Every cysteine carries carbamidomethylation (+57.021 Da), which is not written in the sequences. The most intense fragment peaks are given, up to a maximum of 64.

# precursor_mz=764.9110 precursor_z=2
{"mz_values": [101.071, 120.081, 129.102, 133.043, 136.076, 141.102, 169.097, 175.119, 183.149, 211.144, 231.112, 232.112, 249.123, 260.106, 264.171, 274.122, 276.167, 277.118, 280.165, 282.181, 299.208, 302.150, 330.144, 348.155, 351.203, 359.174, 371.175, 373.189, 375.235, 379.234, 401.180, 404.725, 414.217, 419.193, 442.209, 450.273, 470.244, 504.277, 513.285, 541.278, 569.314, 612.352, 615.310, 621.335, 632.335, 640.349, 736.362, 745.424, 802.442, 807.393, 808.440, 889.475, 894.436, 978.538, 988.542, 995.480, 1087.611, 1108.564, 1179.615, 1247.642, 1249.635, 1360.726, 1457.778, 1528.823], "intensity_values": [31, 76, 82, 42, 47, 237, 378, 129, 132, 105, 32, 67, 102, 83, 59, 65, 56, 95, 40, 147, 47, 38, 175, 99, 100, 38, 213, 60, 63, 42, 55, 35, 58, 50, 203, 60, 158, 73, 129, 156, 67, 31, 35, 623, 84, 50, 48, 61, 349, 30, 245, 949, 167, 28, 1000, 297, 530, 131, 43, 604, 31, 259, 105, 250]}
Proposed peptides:
  APLCVVSGLQEVTR, very high
Modified residues: only the fixed ones; Monoisotopic mass: 1527.8079 Da; Backbone bonds with an ion: 13 of 13; Organism: Trypanosoma brucei; Neutral mass: 1527.807 Da; Residues the ladder does not order: none
Peak annotations: 988.542 [y(9)]; 889.475 [y(8)]; 1247.642 [y(11)]; 1087.611 [y(10)]; 169.097 [b(2)]; 802.442 [y(7)]; 1360.726 [y(12)]; 1528.823 [parent]; 141.102 [a(2)]; 371.175 [internal PLC]; 442.209 [b(4)]; 470.244 [internal PLCV]; 541.278 [b(5)]; 282.181 [b(3)]; 183.149 [internal PL-CO]; 175.119 [y(1)]; 513.285 [a(5)]; 211.144 [internal PL]; 1457.778 [y(13)]; 632.335 [y(5)]; 260.106 [internal CV]; 504.277 [y(4)]; 232.112 [internal CV-CO]; 569.314 [internal PLCVV]; 274.122 [internal LC]; 375.235 [y(3)]; 745.424 [y(6)]; 373.189 [internal LCV]; 264.171 [b(3)-H2O]; 414.217 [a(4)]; 276.167 [y(2)]; 640.349 [b(6)]; 133.043 [C(cam) immonium]; 359.174 [internal CVV]; 615.310 [y(5)-NH3]; 612.352 [a(6)]; 101.071 [Q immonium]

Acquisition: Organism(s): Trypanosoma brucei. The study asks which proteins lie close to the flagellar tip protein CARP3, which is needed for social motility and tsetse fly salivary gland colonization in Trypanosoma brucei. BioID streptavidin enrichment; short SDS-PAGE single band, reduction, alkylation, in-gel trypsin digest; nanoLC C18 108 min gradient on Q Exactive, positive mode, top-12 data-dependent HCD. Enzymatic digestion was performed using trypsin. The peptides were measured on Q Exactive. Multiply charged fragments may be listed at their singly charged m/z, since the data were charge-deconvoluted.